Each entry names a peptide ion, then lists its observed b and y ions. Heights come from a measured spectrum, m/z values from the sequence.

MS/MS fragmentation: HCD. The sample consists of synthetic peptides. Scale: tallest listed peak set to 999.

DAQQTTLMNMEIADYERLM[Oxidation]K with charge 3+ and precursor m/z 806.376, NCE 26
147.113	48	y1
187.071	214	b2
315.130	262	b3
443.188	119	b4
544.236	166	b5
563.333	48	y4
577.797	24	y9++
707.839	48	y11++
764.860	214	y12++
830.381	547	y13++
855.439	166	y6
886.923	380	y14++
937.446	642	y15++
970.466	119	y7
987.970	999	y16++
1041.503	143	y8
1052.000	476	y17++
1116.029	48	y18++
1154.587	48	y9

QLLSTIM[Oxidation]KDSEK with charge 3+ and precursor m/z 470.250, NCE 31
147.113	480	y1
242.150	90	b2
303.658	20	y5++
355.234	50	b3
363.187	390	y3
377.176	200	y6++
433.718	240	y7++
478.214	430	y4
484.242	350	y8++
527.758	999	y9++
584.300	410	y10++
606.309	480	y5
640.842	20	y11++
753.345	609	y6
803.433	70	b7
866.429	180	y7
967.477	110	y8
1054.509	80	y9

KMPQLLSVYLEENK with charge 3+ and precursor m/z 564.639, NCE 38
147.113	333	y1
243.131	372	b4++
260.143	78	b2
261.156	861	y2
299.673	39	b5++
316.666	39	y5++
390.198	392	y3
398.198	39	y6++
399.731	59	b7++
485.254	587	b4
519.241	940	y4
598.338	666	b5
632.325	999	y5
668.361	39	y11++
711.422	157	b6
795.388	842	y6
798.454	235	b7
894.457	137	y7
897.523	157	b8
981.489	372	y8
1060.586	59	b9
1094.573	20	y9

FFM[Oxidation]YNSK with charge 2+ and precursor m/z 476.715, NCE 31
147.113	100	y1
234.145	240	y2
295.144	190	b2
329.647	20	y5++
348.188	300	y3
403.181	240	y6++
442.180	70	b3
511.251	609	y4
605.243	10	b4
658.286	999	y5
805.355	509	y6